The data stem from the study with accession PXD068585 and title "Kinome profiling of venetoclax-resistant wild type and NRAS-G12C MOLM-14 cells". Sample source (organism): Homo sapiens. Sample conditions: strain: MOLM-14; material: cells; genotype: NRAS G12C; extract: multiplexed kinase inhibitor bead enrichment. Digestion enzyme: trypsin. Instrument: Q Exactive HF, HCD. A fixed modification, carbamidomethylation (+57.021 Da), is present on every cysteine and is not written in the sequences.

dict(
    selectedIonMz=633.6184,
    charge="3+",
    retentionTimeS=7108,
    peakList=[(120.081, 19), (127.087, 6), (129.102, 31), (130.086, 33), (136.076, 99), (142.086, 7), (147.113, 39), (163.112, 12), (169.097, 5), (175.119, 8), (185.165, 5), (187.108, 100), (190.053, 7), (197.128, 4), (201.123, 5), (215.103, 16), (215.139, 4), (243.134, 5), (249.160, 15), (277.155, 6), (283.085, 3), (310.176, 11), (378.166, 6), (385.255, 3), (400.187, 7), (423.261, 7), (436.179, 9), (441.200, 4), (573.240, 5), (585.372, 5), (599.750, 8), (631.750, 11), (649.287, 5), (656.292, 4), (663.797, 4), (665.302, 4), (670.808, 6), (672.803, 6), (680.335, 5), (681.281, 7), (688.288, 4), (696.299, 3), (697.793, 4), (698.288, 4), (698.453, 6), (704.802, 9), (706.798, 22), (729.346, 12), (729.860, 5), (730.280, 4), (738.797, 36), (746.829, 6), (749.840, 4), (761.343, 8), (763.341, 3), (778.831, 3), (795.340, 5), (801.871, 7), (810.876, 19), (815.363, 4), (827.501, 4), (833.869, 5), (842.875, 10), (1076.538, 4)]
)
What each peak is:
y(1)+ +K 147.11
y(2)+ +Y 310.18
y(3)+ +L 423.26
y(11)++ 704.80
y(12)++ +I 761.34
y(13)++ +Y 842.88
b(2)+ +DV 215.10
b(3)+ +Y 378.17
y(1)-H2O+ 129.10
y(1)-NH3+ 130.09
y(11)-CH4SO++ 672.80
y(12)-CH4SO++ 729.35
y(13)-CH4SO++ 810.88
y(13)-H2O++ 833.87
a(2)+ 187.11
YI-CO internal 249.16
YI internal 277.16
Y immonium 136.08
Plausible peptides: {"DVYIVQDLM[+15.9949]ETDLYK with a calcium ion in place of two protons (+37.947 Da); the site is not settled": 0.40, "anything else": 0.60}